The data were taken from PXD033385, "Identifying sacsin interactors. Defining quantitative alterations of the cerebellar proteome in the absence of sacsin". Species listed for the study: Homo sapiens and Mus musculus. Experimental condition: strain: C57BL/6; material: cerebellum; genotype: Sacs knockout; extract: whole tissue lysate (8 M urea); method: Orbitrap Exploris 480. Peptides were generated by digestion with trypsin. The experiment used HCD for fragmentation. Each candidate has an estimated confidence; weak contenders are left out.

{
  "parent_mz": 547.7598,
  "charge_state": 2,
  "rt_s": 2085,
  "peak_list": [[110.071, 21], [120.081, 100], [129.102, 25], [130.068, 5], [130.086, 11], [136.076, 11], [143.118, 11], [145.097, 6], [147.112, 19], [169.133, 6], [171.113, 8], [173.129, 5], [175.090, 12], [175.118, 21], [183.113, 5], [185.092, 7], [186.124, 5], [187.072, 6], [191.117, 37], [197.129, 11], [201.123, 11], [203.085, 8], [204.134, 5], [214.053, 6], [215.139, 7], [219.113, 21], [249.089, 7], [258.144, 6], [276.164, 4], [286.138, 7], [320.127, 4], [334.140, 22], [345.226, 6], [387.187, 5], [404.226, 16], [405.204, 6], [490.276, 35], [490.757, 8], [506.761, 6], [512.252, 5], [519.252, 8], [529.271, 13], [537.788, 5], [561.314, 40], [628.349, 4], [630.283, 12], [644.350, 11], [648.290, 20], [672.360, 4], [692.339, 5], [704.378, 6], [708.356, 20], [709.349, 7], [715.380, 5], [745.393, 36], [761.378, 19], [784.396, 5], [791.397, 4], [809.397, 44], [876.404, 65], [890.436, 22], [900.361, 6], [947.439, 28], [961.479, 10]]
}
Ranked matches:
* FADLT(+27.99)DAASR (probable, 90%)
Modifications: formylation on T5
Elemental formula: C46H71N13O18
Calculated mass: 1093.5040 Da
Precursor error: +1.0 ppm
Intensity explained: 40%
Cleavages seen: 7 of 9
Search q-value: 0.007
Neutral mass: 1093.505 Da
Order not shown by the fragments: A7-S9
Peak assignments: 120.081 = immonium F; 175.118 = y1; 191.117 = a2; 219.113 = b2; 334.140 = b3; 404.226 = y4; 519.252 = y5; 630.283 = y6-H2O; 648.290 = y6; 761.378 = y7; 876.404 = y8; 947.439 = y9